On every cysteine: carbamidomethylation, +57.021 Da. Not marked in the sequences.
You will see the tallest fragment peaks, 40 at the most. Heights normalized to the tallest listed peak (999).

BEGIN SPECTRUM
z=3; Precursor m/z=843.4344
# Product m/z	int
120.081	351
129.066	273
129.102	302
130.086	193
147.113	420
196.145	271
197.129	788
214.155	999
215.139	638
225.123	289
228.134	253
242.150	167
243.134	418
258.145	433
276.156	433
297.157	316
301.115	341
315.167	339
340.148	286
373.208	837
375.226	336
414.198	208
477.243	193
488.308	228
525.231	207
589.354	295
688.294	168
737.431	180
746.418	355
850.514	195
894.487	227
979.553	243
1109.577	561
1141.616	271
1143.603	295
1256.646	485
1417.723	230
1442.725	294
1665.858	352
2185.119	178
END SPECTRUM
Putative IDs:
#1 LETGETGERPVEDVVNLFGLPEK, low, 60%
Neutral mass: 2527.281 Da
Peak annotations: 373.208 y3, 215.139 a2, 276.156 y2, 258.145 y2-H2O, 147.113 y1, 243.134 b2, 120.081 imm F, 129.102 y1-H2O, 225.123 b2-H2O, 130.086 y1-NH3, 2185.119 y20

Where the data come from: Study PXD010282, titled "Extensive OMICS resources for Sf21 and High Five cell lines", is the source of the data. The study's record names Spodoptera frugiperda and Trichoplusia ni. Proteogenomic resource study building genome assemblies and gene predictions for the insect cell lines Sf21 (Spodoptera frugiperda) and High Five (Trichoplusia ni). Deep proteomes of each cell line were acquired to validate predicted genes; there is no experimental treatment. Conditions of this sample: strain: Sf21; material: cells; extract: tryptic peptides, high pH reversed-phase prefractionated; method: MaxQuant Andromeda peak list, HCD FTMS. Proteins were proteolysed with trypsin. Processing: isotope clusters collapsed and converted to charge 1; other peaks left as measured.